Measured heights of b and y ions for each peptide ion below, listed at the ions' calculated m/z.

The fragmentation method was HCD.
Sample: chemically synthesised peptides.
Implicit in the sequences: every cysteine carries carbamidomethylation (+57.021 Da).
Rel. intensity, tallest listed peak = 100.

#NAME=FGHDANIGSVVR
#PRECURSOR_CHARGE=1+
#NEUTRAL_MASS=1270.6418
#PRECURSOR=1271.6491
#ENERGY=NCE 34
#mass RA assignment
175.12 18 y1
274.19 4 y2
342.16 10 b3
373.26 3 y3
457.18 15 b4
460.29 3 y4
517.31 8 y5
528.22 15 b5
630.39 6 y6
642.26 31 b6
744.44 4 y7
755.35 25 b7
812.37 8 b8
815.47 100 y8
899.40 9 b9
930.50 8 y9
998.47 8 b10
1067.56 3 y10
1097.54 10 b11
1124.58 2 y11
$$$$

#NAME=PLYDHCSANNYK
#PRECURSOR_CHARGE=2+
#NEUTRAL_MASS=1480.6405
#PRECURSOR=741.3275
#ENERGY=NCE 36
#mass RA assignment
147.11 53 y1
211.14 100 b2
310.18 51 y2
374.21 7 b3
424.22 19 y3
437.18 5 b7(2+)
489.23 35 b4
497.21 20 y8(2+)
529.72 20 b9(2+)
538.26 21 y4
554.73 14 y9(2+)
586.74 13 b10(2+)
609.30 17 y5
626.29 31 b5
636.26 18 y10(2+)
692.80 7 y11(2+)
696.33 44 y6
786.32 29 b6
856.36 52 y7
873.36 18 b7
944.39 20 b8
993.42 40 y8
1058.44 33 b9
1108.45 24 y9
1172.48 22 b10
1271.51 21 y10
$$$$

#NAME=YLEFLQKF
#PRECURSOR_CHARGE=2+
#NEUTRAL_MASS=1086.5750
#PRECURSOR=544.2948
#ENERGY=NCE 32
#mass RA assignment
166.09 42 y1
277.15 100 b2
294.18 62 y2
406.20 29 b3
535.32 42 y4
682.39 58 y5
794.41 30 b6
811.43 100 y6
924.52 48 y7
$$$$

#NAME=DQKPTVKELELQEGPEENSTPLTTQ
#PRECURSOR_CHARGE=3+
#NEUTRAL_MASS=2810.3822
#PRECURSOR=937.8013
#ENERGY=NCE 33
#mass RA assignment
147.08 100 y1
244.09 36 b2
248.12 79 y2
349.17 22 y3
372.19 8 b3
462.26 2 y4
469.24 2 b4
520.29 2 b9(2+)
559.31 64 y5
570.29 3 b5
584.81 4 b10(2+)
641.36 4 b11(2+)
660.36 3 y6
669.36 13 b6
705.39 5 b12(2+)
769.91 6 b13(2+)
797.45 13 b7
926.49 4 b8
975.99 6 b17(2+)
1033.01 3 b18(2+)
1039.58 8 b9
1076.52 2 b19(2+)
1127.05 4 b20(2+)
1168.62 8 b10
1281.70 5 b11
1409.76 4 b12
$$$$

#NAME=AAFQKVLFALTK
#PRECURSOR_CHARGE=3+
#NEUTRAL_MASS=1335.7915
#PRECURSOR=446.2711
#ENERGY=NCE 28
#mass RA assignment
143.08 38 b2
147.11 14 y1
216.64 2 y4(2+)
248.16 37 y2
290.15 4 b3
290.18 8 y5(2+)
323.19 2 b6(2+)
346.72 2 y6(2+)
361.24 22 y3
418.21 7 b4
432.28 41 y4
453.27 1 b8(2+)
460.30 14 y8(2+)
524.33 12 y9(2+)
546.30 11 b5
579.35 62 y5
597.87 100 y10(2+)
633.38 45 y11(2+)
645.37 35 b6
692.43 36 y6
758.46 10 b7
791.50 25 y7
905.52 4 b8
919.60 32 y8
1047.66 2 y9
$$$$

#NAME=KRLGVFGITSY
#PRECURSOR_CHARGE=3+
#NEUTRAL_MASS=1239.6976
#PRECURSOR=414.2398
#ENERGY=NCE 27
#mass RA assignment
182.08 100 y1
269.11 41 y2
285.20 2 b2
351.23 3 b6(2+)
379.74 17 b7(2+)
398.29 1 b3
436.28 19 b8(2+)
486.80 12 b9(2+)
530.32 19 b10(2+)
554.38 8 b5
556.81 3 y10(2+)
701.45 9 b6
758.47 32 b7
871.55 15 b8
$$$$

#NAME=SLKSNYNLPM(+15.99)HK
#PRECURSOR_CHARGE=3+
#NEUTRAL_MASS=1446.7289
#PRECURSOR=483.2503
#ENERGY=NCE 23
#mass RA assignment
147.11 2 y1
201.12 9 b2
264.63 13 y4(2+)
284.17 5 y2
321.18 4 y5(2+)
347.18 2 b6(2+)
378.20 3 y6(2+)
404.20 28 b7(2+)
431.21 3 y3
459.73 3 y7(2+)
460.75 8 b8(2+)
528.26 100 y4
530.29 11 b5
560.27 10 y9(2+)
624.31 39 y10(2+)
641.34 13 y5
651.32 3 b11(2+)
680.86 2 y11(2+)
693.36 17 b6
755.39 9 y6
807.40 36 b7
920.48 4 b8
$$$$

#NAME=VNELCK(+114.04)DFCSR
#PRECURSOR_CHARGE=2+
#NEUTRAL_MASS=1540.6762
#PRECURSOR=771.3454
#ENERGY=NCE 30
#mass RA assignment
175.12 8 y1
214.12 41 b2
262.15 15 y2
343.16 63 b3
422.18 25 y3
456.25 9 b4
543.73 22 y7(2+)
569.25 35 y4
600.27 24 y8(2+)
616.28 4 b5
664.79 18 y9(2+)
684.28 62 y5
721.81 28 y10(2+)
858.41 3 b6
926.41 54 y6
973.44 5 b7
1086.45 100 y7
1199.53 46 y8
1328.57 17 y9
$$$$